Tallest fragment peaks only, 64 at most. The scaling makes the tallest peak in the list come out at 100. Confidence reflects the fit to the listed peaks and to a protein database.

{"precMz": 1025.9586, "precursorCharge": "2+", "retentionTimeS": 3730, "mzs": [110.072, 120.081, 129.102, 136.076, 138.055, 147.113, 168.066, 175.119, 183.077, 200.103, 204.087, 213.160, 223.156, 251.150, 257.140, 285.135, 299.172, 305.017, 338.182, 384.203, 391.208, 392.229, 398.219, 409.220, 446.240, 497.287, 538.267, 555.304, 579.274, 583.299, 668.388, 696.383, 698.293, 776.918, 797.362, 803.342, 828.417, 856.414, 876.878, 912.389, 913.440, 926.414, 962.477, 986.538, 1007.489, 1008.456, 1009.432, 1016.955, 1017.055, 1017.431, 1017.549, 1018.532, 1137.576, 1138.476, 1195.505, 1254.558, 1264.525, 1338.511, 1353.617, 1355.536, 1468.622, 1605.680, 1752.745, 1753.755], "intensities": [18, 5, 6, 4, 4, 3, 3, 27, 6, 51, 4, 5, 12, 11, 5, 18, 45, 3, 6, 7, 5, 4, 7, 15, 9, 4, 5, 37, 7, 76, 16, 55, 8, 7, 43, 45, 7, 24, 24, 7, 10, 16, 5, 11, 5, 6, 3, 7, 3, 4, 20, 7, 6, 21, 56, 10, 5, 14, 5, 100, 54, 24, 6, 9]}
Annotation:
mz,ion
110.07,immonium H
120.08,immonium F
136.08,immonium Y
175.12,y(1)
183.08,b(2)-NH3
200.10,b(2)
223.16,HI-CO internal
251.15,HI internal
257.14,FH-CO internal
285.14,FH internal
299.17,b(3)
338.18,y(2)
384.20,VFH internal
391.21,y(3)-H2O
398.22,FHI internal
409.22,y(3)
446.24,b(4)
497.29,VFHI internal
538.27,y(4)
555.30,a(5)
583.30,b(5)
668.39,a(6)
696.38,b(6)
698.29,y(5)
797.36,y(6)
803.34,y(13)++
828.42,a(7)
856.41,b(7)
876.88,y(14)++
912.39,y(7)
913.44,b(8)
926.41,y(15)++
1016.96,precursor-H2O++
1138.48,y(9)
1195.51,y(10)
1254.56,b(11)
1338.51,y(11)-NH3
1353.62,b(12)
1355.54,y(11)
1468.62,y(12)
1605.68,y(13)
1752.75,y(14)
1753.76,y(14) 13C
Likeliest peptide: AQVFHIC[+57.0215]GPEDVC[+57.0215]EAYR - very strong
Modified residues: carbamidomethylation on C7 and carbamidomethylation on C13
Molecular formula: C88H131N25O28S2
Calculated monoisotopic mass: 2049.9037 Da
Precursor error: -0.5 ppm
Explained intensity: 88%
Cleavages seen: 14 of 16
Protein: Protein-arginine deiminase type-3 (PADI3, Q9ULW8)
Residues: 211-227

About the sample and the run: Species of origin: Homo sapiens. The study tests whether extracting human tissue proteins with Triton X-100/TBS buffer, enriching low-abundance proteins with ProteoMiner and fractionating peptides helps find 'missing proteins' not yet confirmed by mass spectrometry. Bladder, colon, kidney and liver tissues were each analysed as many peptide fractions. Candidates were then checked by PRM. Conditions of this sample: material: bladder tissue; method: LC-MS/MS, Q Exactive HF. The proteins had been digested by trypsin. Fragmentation technique: HCD.